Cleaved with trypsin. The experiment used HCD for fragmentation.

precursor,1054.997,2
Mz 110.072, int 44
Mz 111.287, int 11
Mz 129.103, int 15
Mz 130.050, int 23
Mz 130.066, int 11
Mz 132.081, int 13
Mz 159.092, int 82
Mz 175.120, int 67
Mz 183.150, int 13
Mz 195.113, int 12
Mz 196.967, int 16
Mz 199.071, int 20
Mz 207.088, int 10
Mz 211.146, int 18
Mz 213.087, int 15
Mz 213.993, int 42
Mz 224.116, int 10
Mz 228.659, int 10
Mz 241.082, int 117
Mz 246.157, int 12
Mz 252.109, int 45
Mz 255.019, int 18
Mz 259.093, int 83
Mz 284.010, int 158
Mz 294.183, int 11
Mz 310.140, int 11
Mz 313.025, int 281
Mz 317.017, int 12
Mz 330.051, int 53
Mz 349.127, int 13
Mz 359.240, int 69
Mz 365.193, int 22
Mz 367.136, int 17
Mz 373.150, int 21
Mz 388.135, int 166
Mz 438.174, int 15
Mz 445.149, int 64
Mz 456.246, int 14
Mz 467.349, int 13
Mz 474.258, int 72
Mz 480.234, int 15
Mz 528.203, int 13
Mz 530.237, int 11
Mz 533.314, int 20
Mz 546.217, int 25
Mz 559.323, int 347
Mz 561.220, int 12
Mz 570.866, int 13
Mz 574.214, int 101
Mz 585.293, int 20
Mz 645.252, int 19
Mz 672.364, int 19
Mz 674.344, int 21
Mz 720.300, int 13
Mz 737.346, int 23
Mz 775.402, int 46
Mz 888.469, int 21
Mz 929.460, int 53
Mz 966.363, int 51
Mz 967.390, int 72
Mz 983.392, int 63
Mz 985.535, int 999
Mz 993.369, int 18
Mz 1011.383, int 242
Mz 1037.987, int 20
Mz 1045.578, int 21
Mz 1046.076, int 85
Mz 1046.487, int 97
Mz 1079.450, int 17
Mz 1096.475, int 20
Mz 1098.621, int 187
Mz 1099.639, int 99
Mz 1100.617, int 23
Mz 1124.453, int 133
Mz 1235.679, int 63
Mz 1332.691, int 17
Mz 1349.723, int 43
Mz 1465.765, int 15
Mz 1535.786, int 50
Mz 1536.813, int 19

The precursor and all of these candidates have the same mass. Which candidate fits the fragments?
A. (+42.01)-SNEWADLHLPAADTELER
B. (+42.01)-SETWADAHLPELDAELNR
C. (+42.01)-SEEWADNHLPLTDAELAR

Pick C, (+42.01)-SEEWADNHLPLTDAELAR. The b and y ions that match come to 2 for A, 4 for B and 17 for C.

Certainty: firm
Assigned peaks: 985.535: y(9), 559.323: y(5), 1011.383: b(8), 1098.621: y(10), 388.135: b(3), 241.082: b(2)-H2O, 574.214: b(4), 1046.487: precursor-NH3²⁺, 259.093: b(2), 159.092: imm W, 359.240: y(3), 175.120: y(1), 983.392: a(8), 1235.679: y(11), 1535.786: y(14), 775.402: y(7), 252.109: internal NH, 110.072: imm H, 1349.723: y(12), 546.217: a(4), 130.050: b(1), 365.193: internal NHL, 373.150: internal WAD, 674.344: y(6), 645.252: b(5), 993.369: b(8)-H2O, 211.146: internal LP, 1332.691: y(12)-NH3, 367.136: internal DNH, 438.174: internal ADNH, 183.150: internal LP-CO, 246.157: y(2), 224.116: internal NH-CO